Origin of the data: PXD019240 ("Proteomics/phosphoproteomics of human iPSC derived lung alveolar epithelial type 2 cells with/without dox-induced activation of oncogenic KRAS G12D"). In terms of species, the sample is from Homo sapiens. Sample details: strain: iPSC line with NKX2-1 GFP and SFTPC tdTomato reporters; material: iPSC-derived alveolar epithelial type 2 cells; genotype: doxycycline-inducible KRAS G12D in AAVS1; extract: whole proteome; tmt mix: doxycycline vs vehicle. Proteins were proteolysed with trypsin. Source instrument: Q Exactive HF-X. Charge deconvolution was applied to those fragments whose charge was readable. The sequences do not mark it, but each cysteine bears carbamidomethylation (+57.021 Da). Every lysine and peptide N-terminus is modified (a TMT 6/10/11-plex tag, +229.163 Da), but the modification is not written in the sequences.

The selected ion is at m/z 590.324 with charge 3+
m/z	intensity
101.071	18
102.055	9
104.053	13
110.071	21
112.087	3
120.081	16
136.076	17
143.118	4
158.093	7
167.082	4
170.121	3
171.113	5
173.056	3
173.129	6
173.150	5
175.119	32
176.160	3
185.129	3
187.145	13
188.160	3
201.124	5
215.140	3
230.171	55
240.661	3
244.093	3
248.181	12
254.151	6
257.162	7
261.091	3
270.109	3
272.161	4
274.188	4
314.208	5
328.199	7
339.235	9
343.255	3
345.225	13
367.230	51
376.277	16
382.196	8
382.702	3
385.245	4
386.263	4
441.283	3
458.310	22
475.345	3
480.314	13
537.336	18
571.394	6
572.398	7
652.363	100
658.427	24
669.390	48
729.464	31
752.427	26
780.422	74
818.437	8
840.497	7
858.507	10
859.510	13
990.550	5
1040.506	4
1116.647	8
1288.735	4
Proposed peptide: HLGDQMEASLLAVR
Est. probability: 0.99
Modified residues: only the fixed ones
Theoretical neutral mass: 1767.9504 Da
Bond coverage: 13 of 13
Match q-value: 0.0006
Organism: Homo sapiens
Interpreted peaks: {"652.363": "b4", "780.422": "b5", "230.171": "whole tag", "367.230": "b1", "175.119": "y1", "729.464": "y7", "752.427": "a5", "658.427": "y6", "458.310": "y4", "110.071": "imm. H", "101.071": "imm. Q", "537.336": "b3", "480.314": "b2", "345.225": "y3", "104.053": "imm. M", "858.507": "y8", "339.235": "a1", "102.055": "imm. E", "257.162": "y2-NH3", "158.093": "y1-NH3", "840.497": "y8-H2O", "328.199": "y3-NH3", "254.151": "int(ASL-H2O)", "173.129": "int(SL-CO)", "571.394": "y5", "201.124": "int(SL)", "314.208": "int(SLL)", "171.113": "int(LG)", "274.188": "y2", "272.161": "int(ASL)", "1040.506": "b7", "143.118": "int(LG-CO)", "385.245": "int(ASLL)", "173.056": "int(GD)", "240.661": "b2^2", "261.091": "int(ME)", "185.129": "int(LA)", "441.283": "y4-NH3", "244.093": "int(DQ)", "112.087": "imm. R-NH3"}